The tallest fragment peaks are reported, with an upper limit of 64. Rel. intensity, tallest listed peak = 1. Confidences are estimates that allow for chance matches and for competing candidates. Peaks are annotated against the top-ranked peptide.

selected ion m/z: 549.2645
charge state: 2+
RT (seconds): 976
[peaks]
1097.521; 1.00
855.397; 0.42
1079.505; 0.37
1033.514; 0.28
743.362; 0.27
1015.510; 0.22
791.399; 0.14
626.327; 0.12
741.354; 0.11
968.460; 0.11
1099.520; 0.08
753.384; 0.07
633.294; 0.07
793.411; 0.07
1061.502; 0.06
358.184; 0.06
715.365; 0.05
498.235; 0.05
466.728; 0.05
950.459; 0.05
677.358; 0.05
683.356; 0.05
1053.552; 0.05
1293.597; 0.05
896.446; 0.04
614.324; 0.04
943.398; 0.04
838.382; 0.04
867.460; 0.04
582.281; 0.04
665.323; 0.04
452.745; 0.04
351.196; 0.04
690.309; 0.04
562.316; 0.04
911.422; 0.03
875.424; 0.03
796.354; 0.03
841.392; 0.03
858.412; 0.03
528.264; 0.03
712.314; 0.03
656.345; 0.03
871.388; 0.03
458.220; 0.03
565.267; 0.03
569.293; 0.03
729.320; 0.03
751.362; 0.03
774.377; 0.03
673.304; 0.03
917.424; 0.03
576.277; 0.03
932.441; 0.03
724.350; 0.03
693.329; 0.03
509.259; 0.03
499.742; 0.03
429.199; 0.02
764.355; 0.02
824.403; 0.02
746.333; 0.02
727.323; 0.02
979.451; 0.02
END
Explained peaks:
351.20 y3
498.24 y4
626.33 y5
741.35 y6
855.40 y7
875.42 b7
932.44 b8
466.73 b8++
677.36 y6-CH4SO
791.40 y7-CH4SO
838.38 y7-NH3
950.46 y8-H2O
582.28 b5-H2O
729.32 b6-H2O
1097.52 precursor
Match: ELNDKM[+15.9949]KGF
How sure: very high
PTMs: oxidation on M6
Cleavages seen: 7 of 8
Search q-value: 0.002
Neutral mass: 1096.514 Da
Order not fixed by the main ion series: E1-L2

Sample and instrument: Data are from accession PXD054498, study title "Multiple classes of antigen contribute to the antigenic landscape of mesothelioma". Organism: Homo sapiens. Recorded for this sample: material: pleural effusion cells; clinical group: epithelioid malignant pleural mesothelioma; extract: HLA class I peptides (W6/32 immunoprecipitation). Digestion enzyme: none used. Tandem mass spectra were obtained on Bruker Daltonics timsTOF series.